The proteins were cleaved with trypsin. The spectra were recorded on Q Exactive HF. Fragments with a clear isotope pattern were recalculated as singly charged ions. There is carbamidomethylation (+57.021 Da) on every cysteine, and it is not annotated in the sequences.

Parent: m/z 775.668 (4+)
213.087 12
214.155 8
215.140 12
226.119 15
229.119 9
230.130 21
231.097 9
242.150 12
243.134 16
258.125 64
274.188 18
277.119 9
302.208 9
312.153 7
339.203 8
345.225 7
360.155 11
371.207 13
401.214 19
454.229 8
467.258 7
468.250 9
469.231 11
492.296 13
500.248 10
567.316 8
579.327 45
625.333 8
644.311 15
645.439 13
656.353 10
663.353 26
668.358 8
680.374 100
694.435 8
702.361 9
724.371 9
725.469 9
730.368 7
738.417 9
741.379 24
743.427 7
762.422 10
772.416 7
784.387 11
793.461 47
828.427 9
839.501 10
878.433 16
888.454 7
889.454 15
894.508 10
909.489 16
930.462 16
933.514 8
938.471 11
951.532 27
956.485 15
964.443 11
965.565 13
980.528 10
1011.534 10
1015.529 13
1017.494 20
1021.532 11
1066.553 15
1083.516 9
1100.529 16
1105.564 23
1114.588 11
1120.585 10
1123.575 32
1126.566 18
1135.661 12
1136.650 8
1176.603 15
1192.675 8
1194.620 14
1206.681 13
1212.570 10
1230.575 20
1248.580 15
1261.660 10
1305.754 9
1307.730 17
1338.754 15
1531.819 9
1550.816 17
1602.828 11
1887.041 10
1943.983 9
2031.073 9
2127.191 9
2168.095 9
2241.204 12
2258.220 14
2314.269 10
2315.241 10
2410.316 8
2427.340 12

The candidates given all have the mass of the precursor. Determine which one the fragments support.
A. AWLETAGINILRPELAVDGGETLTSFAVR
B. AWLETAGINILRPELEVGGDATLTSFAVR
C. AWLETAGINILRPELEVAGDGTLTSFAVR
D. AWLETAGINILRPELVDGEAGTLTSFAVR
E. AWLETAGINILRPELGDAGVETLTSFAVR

C

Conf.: 0.99
Ion assignments:
- 213.087: int(ET-H2O)
- 215.140: int(TL)
- 229.119: int(EV)
- 230.130: a2
- 231.097: int(ET)
- 242.150: int(AGI)
- 243.134: int(LE)
- 258.125: b2
- 274.188: y2
- 345.225: y3
- 371.207: b3
- 467.258: y9-H2O++
- 469.231: int(PELE)
- 492.296: y4
- 500.248: b4
- 579.327: y5
- 663.353: y6-NH3
- 680.374: y6
- 793.461: y7
- 894.508: y8
- 933.514: y9-H2O
- 938.471: b9-H2O
- 951.532: y9
- 956.485: b9
- 980.528: b18-NH3++
- 1066.553: y10
- 1105.564: y11-H2O
- 1123.575: y11
- 1176.603: y12-H2O
- 1194.620: y12
- 1338.754: b12
- 2031.073: y19
- 2241.204: y21-NH3
- 2258.220: y21
- 2410.316: y23-H2O